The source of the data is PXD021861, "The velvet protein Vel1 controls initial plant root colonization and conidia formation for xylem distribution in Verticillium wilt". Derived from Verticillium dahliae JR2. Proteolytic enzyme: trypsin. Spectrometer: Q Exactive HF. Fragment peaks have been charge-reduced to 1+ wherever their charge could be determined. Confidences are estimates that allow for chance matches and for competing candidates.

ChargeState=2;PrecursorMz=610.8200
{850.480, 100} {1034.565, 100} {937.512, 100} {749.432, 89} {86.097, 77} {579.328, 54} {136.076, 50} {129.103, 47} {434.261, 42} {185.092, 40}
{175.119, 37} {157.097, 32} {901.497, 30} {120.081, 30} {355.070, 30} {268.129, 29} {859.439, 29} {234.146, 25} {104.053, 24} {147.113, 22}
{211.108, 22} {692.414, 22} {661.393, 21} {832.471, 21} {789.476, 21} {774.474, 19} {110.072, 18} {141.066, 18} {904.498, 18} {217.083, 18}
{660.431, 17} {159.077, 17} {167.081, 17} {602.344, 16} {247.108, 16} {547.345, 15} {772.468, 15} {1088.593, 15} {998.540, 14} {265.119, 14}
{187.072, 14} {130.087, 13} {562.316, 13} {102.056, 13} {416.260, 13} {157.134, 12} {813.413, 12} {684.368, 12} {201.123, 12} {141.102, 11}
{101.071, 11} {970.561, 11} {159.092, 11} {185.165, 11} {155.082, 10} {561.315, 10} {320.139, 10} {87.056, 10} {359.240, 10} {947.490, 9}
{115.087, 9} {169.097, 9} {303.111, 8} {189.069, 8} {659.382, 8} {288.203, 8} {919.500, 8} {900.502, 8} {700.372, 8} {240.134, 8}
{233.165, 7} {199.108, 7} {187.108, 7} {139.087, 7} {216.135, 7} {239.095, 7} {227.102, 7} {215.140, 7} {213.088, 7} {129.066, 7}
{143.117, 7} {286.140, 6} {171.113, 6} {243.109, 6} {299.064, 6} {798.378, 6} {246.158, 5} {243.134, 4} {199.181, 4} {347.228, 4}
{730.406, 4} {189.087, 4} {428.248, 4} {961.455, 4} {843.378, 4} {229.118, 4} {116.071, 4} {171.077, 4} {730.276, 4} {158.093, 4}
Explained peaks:
850.480 y7
1034.565 y9
937.512 y8
749.432 y6
86.097 imm. L/I
579.328 y4
136.076 imm. Y
175.119 y1
268.129 internal PST-18
692.414 y5
832.471 y7-18
159.077 a2
187.072 b2
416.260 y3
101.071 imm. Q
561.315 y4-18
288.203 y2
919.500 y8-18
286.140 internal PST
158.093 y1-17
Best match: ADPSTGLYQLR 0.99
Modified residues: none
Molecular formula: C53H85N15O18
Monoisotopic mass: 1219.6197 Da
Precursor error: +4.7 ppm
Protein: Phosphatidylserine decarboxylase proenzyme 2 (PSD2, A0AA44WQ11)
Protein's organism: Verticillium dahliae
Order taken from the database: A1-D2